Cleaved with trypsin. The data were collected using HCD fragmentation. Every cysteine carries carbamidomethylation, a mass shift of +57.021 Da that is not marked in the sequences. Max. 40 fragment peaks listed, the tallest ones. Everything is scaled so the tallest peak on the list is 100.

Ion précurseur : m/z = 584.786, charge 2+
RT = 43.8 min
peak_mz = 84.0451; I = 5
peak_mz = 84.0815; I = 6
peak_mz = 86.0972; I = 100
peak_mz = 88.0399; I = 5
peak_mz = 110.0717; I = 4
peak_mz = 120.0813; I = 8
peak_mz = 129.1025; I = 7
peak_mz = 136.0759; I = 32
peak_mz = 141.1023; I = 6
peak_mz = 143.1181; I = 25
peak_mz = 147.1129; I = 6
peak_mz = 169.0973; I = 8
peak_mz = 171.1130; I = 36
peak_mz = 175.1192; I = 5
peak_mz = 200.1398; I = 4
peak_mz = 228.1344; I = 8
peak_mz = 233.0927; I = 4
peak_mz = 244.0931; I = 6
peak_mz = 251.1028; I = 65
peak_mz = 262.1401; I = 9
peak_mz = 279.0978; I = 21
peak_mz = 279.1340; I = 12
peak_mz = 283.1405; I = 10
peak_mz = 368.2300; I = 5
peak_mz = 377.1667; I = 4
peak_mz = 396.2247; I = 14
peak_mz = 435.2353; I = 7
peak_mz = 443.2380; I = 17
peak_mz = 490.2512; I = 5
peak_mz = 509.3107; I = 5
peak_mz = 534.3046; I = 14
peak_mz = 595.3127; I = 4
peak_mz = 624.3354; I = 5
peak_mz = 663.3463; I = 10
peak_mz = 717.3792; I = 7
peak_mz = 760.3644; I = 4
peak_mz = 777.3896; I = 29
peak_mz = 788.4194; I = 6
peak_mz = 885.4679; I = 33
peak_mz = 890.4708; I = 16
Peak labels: 279.1340 = y(2) +PY, 435.2353 = y(3) +R, 534.3046 = y(4) +V, 663.3463 = y(5) +E, 777.3896 = y(6) +N, 890.4708 = y(7) +L, 279.0978 = b(2) +DY, 760.3644 = y(6)-NH3, 88.0399 = a(1), 251.1028 = a(2), 200.1398 = internal LN-CO, 228.1344 = internal LN, 244.0931 = internal NE, 84.0451 = immonium E-H2O, 86.0972 = immonium L/I, 136.0759 = immonium Y
Candidate sequences:
1) DYLNEVRPY (99%)
Elemental formula: C53H77N13O17; Calculated mass: 1167.5560 Da; Share of listed intensity explained: 58%; Precursor neutral mass: 1167.557 Da